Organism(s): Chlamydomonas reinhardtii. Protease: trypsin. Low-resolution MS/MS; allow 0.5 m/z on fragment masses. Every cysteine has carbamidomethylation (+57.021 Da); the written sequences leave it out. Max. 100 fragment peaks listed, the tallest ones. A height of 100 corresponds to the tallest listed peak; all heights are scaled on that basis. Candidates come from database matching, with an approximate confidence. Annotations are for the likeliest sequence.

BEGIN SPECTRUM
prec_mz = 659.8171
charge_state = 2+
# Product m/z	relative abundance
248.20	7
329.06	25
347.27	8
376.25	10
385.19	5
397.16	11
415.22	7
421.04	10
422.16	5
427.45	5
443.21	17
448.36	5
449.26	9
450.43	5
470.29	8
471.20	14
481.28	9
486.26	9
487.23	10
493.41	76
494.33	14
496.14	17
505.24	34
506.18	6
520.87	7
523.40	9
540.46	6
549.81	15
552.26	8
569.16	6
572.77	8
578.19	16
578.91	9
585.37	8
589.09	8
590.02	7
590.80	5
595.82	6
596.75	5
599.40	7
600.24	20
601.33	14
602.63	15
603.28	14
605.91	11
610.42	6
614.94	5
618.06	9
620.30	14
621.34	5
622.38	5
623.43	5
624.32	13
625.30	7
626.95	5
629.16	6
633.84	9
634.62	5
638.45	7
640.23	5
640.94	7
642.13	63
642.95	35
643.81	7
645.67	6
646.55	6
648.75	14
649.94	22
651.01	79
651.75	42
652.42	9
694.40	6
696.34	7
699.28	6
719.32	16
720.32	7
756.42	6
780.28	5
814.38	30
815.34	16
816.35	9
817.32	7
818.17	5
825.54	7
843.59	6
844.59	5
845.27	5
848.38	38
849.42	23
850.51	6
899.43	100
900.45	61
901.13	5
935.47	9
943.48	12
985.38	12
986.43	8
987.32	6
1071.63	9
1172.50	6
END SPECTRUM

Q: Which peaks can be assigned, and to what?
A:
- 248.20: y2+
- 376.25: y4+
- 505.24: y5+
- 620.30: y6+
- 719.32: y7+
- 848.38: y8+
- 985.38: y9+
- 493.41: y9++
- 549.81: y10++
- 471.20: b4+
- 600.24: b5+
- 699.28: b6+
- 814.38: b7+
- 943.48: b8+
- 1172.50: b11+
- 487.23: y5-H2O+
- 603.28: y6-NH3+
- 443.21: a4+
- 651.01: precursor-H2O++
- 651.75: precursor-NH3++
- 506.18: y5+ isotope
- 621.34: y6+ isotope
- 720.32: y7+ isotope
- 815.34: b7+ isotope
- 849.42: y8+ isotope
- 986.43: y9+ isotope

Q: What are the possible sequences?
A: YGLHEVDEGATK (confident, 99%)

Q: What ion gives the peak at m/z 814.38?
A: m/z 814.38 = b7+; the first 7 residues (YGLHEVD), charge 1+.